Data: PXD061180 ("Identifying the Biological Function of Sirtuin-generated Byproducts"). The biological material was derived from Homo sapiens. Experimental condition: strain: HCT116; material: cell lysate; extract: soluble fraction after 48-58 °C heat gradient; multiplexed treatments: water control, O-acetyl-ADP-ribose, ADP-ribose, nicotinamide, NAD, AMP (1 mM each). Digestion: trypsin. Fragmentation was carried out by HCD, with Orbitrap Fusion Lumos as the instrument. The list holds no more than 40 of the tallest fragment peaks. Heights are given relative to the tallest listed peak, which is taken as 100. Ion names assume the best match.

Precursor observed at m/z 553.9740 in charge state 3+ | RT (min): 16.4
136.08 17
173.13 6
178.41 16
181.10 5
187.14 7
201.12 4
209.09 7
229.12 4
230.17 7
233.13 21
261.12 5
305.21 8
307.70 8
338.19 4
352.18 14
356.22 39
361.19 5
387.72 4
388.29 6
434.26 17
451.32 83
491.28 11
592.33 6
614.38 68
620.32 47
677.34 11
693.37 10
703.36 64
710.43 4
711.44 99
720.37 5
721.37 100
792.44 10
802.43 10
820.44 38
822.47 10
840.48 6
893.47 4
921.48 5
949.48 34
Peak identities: Imm-Y 136.08 | TV-CO internal 173.13 | TV internal 201.12 | VE internal 229.12 | PY-CO internal 233.13 | PY internal 261.12 | tag ion 305.21 | y2²⁺ 307.70 | y3²⁺ 356.22 | b1 434.26 | y1 451.32 | b2 491.28 | a3 592.33 | y2 614.38 | b3 620.32 | a4 693.37 | b4-H2O 703.36 | y3 711.44 | b4 721.37 | a5 792.44 | b5-H2O 802.43 | b5 820.44 | y4-H2O 822.47 | y4 840.48 | a6 921.48 | b6 949.48
Call: (+304.21)-EGETVEPYK(+304.21) [high]